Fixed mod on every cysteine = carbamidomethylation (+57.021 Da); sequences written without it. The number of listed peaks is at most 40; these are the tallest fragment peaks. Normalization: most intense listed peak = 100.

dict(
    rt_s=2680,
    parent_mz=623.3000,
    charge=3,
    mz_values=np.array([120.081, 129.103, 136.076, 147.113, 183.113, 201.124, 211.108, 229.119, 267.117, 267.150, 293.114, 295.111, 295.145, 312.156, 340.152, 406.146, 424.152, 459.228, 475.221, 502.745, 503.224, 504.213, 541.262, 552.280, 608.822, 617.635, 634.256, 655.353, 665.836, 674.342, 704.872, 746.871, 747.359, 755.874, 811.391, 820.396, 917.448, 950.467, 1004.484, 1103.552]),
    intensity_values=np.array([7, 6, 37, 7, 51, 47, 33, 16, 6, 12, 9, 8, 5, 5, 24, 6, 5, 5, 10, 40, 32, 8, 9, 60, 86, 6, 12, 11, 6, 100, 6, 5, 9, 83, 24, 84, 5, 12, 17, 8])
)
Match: EVEYMLVSFDHENKK (fairly confident, 90%)
Mods: none; Formula: C83H126N20O27S; Error: -2.2 ppm; Protein: Glutamate--cysteine ligase catalytic subunit (GCLC, P48506); Residues: 50-64; Measured neutral mass: 1866.878 Da; Order taken from the database: E1-V2, F9-D10, H11-K14
Fragment assignments: 120.081: imm(F), 129.103: y1-18, 136.076: imm(Y), 147.113: y1, 201.124: a2, 211.108: b2-18, 229.119: b2, 267.117: int. YM-28, 293.114: int. EY, 295.111: int. YM, 340.152: b3-18, 406.146: int. EYM-18, 424.152: int. EYM, 459.228: y7^2, 502.745: y8^2, 552.280: y9^2, 608.822: y10^2, 634.256: b5-18, 655.353: y5, 674.342: y11^2, 746.871: y12-18^2, 747.359: y12-17^2, 755.874: y12^2, 811.391: y13-18^2, 820.396: y13^2, 917.448: y7, 1004.484: y8, 1103.552: y9

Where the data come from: The sample was obtained from Homo sapiens. Fragmented using HCD.